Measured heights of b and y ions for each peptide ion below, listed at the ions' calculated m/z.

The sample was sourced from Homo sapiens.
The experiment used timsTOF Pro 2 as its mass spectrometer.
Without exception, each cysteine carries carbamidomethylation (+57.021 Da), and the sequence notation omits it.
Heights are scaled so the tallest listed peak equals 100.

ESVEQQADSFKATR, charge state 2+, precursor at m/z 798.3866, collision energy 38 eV
347.204(90.1)(y3) 573.251(100.0)(b5) 701.310(88.1)(b6) 709.399(52.5)(y6)
824.426(31.7)(y7) 1023.522(13.9)(y9) 1151.580(44.6)(y10) 1320.607(33.7)(b12)

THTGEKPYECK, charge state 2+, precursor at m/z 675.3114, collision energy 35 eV
239.114(83.9)(b2) 307.143(56.8)(y2) 340.162(39.5)(b3) 436.186(65.4)(y3)
526.226(100.0)(b5) 696.302(64.2)(y5) 824.397(43.2)(y6) 914.437(12.3)(b8)
1010.461(58.0)(y8) 1043.479(60.5)(b9) 1111.509(72.9)(y9)

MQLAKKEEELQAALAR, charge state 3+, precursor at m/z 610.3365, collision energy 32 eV
260.106(53.3)(b2) 359.240(86.7)(y3) 373.190(40.0)(b3) 415.234(43.3)(b7++)
430.277(50.0)(y4) 479.755(43.9)(b8++) 501.314(100.0)(y5) 544.276(98.9)(b9++)
600.818(39.5)(b10++) 629.344(10.0)(y11++) 629.373(46.7)(y6) 664.848(35.0)(b11++)
693.391(45.6)(y12++) 700.366(63.9)(b12++) 728.910(47.2)(y13++) 742.457(30.0)(y7)
785.452(55.6)(y14++) 792.427(51.7)(b14++) 829.460(36.1)(b7) 849.481(39.5)(y15++)
871.500(40.6)(y8) 1000.542(28.9)(y9) 1129.585(25.0)(y10) 1200.629(28.3)(b10)
1257.680(26.7)(y11) 1385.775(29.4)(y12)

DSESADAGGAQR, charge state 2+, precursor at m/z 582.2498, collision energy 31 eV
431.236(36.9)(y4) 674.322(33.3)(y7) 745.359(91.0)(y8) 832.391(100.0)(y9)
961.433(55.9)(y10)

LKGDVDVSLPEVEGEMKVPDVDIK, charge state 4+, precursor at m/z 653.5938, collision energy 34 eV
375.224(43.3)(y3) 457.271(51.9)(y8++) 589.319(37.5)(y5) 615.824(82.7)(y11++)
628.330(54.8)(b6) 680.345(76.0)(y12++) 686.372(100.0)(y6) 727.398(59.6)(b7)
729.879(66.4)(y13++) 785.440(59.6)(y7) 794.400(80.8)(y14++) 814.430(9.6)(b8)
842.927(64.4)(y15++) 899.469(56.7)(y16++) 913.535(10.6)(y8) 927.515(51.0)(b9)
1044.576(62.5)(y9) 1359.682(10.6)(y12)

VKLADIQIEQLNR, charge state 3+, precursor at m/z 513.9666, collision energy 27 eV
228.171(12.9)(b2) 289.162(28.6)(y2) 341.255(32.3)(b3) 384.734(33.2)(b7++)
386.719(38.3)(y6++) 402.246(47.5)(y3) 412.292(51.2)(b4) 441.276(55.8)(b8++)
505.798(30.9)(b9++) 527.319(55.3)(b5) 530.305(37.3)(y4) 640.403(5.1)(b6)
659.347(100.0)(y5) 768.461(44.2)(b7) 772.431(61.3)(y6) 881.545(26.3)(b8)
900.490(22.6)(y7) 1010.588(40.6)(b9) 1013.574(5.1)(y8)

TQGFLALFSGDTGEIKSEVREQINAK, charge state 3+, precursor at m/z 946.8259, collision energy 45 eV
230.114(39.4)(b2) 287.135(69.9)(b3) 434.203(54.1)(b4) 479.277(79.2)(y8++)
547.287(32.8)(b5) 618.325(40.4)(b6) 651.362(49.2)(y11++) 702.378(28.4)(y6)
707.904(92.3)(y12++) 731.409(53.0)(b7) 772.426(26.8)(y13++) 851.460(49.2)(y15++)
858.479(41.0)(y7) 878.477(50.3)(b8) 937.484(40.4)(y17++) 941.465(74.9)(b18++)
965.509(28.4)(b9) 981.000(35.5)(y18++) 990.999(50.8)(b19++) 1054.535(29.0)(y19++)
1111.077(100.0)(y20++) 1133.571(30.6)(b21++) 1137.557(6.0)(b11) 1146.595(76.5)(y21++)
1203.137(71.0)(y22++) 1276.671(39.4)(y23++) 1301.717(46.5)(y11) 1305.182(22.9)(y24++)

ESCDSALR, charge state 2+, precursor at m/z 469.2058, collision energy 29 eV
359.240(27.8)(y3) 446.272(85.0)(y4) 561.299(79.7)(y5) 721.330(84.2)(y6)
808.362(100.0)(y7)

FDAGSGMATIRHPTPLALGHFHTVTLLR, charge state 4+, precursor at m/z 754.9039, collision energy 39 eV
263.103(8.9)(b2) 334.140(66.9)(b3) 391.161(60.5)(b4) 502.335(56.4)(y4)
601.403(68.6)(y5) 622.796(20.2)(b12++) 666.255(54.1)(b7) 682.893(52.4)(y12++)
702.451(41.9)(y6) 721.846(49.2)(b14++) 787.962(59.7)(y14++) 839.510(58.1)(y7)
887.012(76.6)(y16++) 955.542(100.0)(y17++) 986.578(41.9)(y8) 1016.015(46.8)(b20++)
1089.549(30.6)(b21++) 1090.134(33.1)(y19++) 1123.637(54.1)(y9) 1180.659(7.3)(y10)
1244.584(28.2)(b12) 1293.743(29.0)(y11) 1364.780(84.7)(y12)

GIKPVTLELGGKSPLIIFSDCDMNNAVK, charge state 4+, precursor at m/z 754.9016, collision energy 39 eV
317.218(32.0)(y3) 396.189(16.3)(y7++) 396.261(54.9)(b4) 431.261(46.4)(y4)
476.205(54.2)(y8++) 495.329(91.5)(b5) 533.718(41.2)(y9++) 545.304(39.2)(y5)
577.234(78.4)(y10++) 596.377(49.0)(b6) 597.366(19.0)(b12++) 640.882(65.4)(b13++)
650.768(54.2)(y11++) 676.345(100.0)(y6) 689.409(54.2)(b14++) 707.310(56.9)(y12++)
709.461(19.6)(b7) 745.951(90.9)(b15++) 791.372(88.2)(y7) 802.493(84.3)(b16++)
838.503(40.5)(b8) 859.035(41.2)(b17++) 951.402(25.5)(y8) 951.587(52.3)(b9)
976.085(37.9)(b19++) 1008.609(33.3)(b10) 1066.429(62.1)(y9) 1153.461(40.5)(y10)
1193.725(13.7)(b12) 1280.757(35.3)(b13) 1293.669(51.0)(b24++) 1300.530(31.4)(y11)

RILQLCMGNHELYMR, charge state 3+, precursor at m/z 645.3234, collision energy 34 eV
306.159(37.9)(y2) 383.277(54.0)(b3) 424.708(70.1)(y6++) 469.223(73.0)(y3)
481.729(52.3)(y7++) 510.240(62.1)(y8++) 511.335(94.8)(b4) 575.760(37.9)(y9++)
582.307(73.6)(y4) 612.310(51.2)(b10++) 624.419(39.1)(b5) 676.832(100.0)(b11++)
711.349(51.2)(y5) 712.318(37.4)(y11++) 733.374(75.3)(b12++) 784.450(52.9)(b6)
814.905(42.5)(b13++) 848.408(52.3)(y6) 880.426(39.6)(b14++) 915.490(12.6)(b7)
962.451(27.6)(y7) 972.512(5.2)(b8) 1019.473(25.9)(y8) 1086.555(29.9)(b9)
1150.513(20.1)(y9) 1310.544(24.7)(y10)

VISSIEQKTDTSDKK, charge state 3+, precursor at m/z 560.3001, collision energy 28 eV
213.160(7.8)(b2) 275.208(7.2)(y2) 300.192(9.9)(b3) 387.224(7.2)(b4)
390.235(5.9)(y3) 461.746(10.5)(y8++) 500.308(6.4)(b5) 551.293(8.3)(b10++)
578.314(17.5)(y5) 590.296(15.3)(y10++) 629.350(6.2)(b6) 646.838(14.2)(y11++)
690.354(20.8)(y12++) 693.341(9.7)(y6) 733.870(100.0)(y13++) 766.894(9.2)(b14++)
790.412(23.7)(y14++) 794.389(4.9)(y7) 922.484(6.0)(y8) 1050.543(2.2)(y9)
1101.579(6.8)(b10) 1179.585(10.1)(y10)